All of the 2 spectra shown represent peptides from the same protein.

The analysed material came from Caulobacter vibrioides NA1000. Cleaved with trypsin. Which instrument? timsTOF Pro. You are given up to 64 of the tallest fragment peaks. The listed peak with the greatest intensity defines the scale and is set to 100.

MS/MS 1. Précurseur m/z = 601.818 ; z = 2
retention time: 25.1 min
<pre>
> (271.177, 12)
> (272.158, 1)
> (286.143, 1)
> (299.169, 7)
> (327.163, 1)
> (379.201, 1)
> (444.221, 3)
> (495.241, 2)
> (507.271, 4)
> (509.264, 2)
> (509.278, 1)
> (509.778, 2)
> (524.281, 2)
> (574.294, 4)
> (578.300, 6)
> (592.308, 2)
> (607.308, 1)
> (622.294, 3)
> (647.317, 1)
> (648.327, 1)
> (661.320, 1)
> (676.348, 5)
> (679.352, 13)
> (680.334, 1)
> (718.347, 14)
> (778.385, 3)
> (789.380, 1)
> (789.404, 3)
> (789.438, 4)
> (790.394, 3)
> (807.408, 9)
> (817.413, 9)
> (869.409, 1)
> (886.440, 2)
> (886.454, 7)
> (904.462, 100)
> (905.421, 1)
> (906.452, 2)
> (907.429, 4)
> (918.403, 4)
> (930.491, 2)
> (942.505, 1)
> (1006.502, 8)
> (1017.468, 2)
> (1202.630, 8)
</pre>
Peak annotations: 271.177 a4 | 299.169 b4 | 327.163 int. PQT | 444.221 y8-NH3 2+ | 507.271 y4 | 509.278 y9 2+ | 524.281 b6 | 578.300 y5 | 607.308 b7-H2O | 679.352 y6 | 789.404 y7-H2O | 790.394 y7-NH3 | 807.408 y7 | 886.454 y8-H2O | 904.462 y8 | 1202.630 parent
Likeliest peptide: AGGLPQTAQGFR
Chance of being right: 99%
Probably mixed in: TGLIVGSGGPSTR [z=2] - 272.158 b3 | 574.294 y6 | 661.320 y7 | 718.347 y8 | 817.413 y9

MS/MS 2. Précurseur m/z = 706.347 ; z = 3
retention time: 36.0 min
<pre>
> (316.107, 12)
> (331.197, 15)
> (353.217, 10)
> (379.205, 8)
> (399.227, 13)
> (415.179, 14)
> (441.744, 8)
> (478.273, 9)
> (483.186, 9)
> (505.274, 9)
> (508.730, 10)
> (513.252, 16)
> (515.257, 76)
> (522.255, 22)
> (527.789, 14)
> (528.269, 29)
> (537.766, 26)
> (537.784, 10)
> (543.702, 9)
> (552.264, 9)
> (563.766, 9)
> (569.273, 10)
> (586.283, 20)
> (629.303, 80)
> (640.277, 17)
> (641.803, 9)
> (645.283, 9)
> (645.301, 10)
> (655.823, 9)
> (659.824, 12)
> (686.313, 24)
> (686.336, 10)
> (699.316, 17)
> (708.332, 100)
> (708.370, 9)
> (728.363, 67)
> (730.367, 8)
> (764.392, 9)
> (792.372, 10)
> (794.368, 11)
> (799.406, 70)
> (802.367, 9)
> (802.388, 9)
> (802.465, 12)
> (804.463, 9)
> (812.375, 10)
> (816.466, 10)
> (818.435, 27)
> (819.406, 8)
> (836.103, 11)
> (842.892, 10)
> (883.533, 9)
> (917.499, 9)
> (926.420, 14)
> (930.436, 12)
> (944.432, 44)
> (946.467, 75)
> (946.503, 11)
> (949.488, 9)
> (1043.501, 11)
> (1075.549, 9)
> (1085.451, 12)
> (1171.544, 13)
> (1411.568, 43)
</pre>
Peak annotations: 399.227 b4 | 515.257 y5 | 528.269 b5 | 537.766 y10 2+ | 629.303 b6 | 686.336 b7 | 728.363 y7 | 799.406 y8 | 812.375 b9-H2O | 926.420 b10-H2O | 944.432 b10 | 946.467 y9 | 1043.501 b11 | 1171.544 b12
Likeliest peptide: EIGVETGGSNVQFAVNPADGR
Chance of being right: 99%

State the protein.
Carbamoyl phosphate synthase large chain (carB, Q9A4D6).

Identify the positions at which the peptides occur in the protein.
EIGVETGGSNVQFAVNPADGR (274-294), AGGLPQTAQGFR (481-492).

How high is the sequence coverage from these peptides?
33 of 1099 amino acid residues (3%).